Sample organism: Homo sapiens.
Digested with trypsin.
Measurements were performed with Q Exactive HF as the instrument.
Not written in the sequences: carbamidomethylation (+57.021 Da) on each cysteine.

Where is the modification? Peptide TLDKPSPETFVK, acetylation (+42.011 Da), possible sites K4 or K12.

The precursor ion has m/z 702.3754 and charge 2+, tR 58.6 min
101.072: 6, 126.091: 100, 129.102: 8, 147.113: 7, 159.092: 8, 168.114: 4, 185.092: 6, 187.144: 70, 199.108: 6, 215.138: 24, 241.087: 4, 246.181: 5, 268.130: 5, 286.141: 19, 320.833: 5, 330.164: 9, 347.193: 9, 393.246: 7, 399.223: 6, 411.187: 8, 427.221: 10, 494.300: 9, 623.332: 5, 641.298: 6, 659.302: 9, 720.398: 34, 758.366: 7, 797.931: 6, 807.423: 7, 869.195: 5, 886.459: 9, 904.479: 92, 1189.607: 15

Answer: K4 (TLDK[+42.0106]PSPETFVK). On the basis of y4 at 494.300, y6 at 720.398 and y8 at 904.479, the site that fits is K4, not K12.

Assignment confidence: 0.99
Interpreted peaks:
126.091 → Imm-K(ac)-NH3
129.102 → y1-H2O
147.113 → y1
185.092 → internal PS
187.144 → a2
215.138 → b2
246.181 → y2
286.141 → internal DK[+42.0106]
330.164 → b3
393.246 → y3
399.223 → internal LDK[+42.0106]
411.187 → internal PSPE
494.300 → y4
623.332 → y5
659.302 → internal PSPETF
720.398 → y6
807.423 → y7
886.459 → y8-H2O
904.479 → y8
1189.607 → y10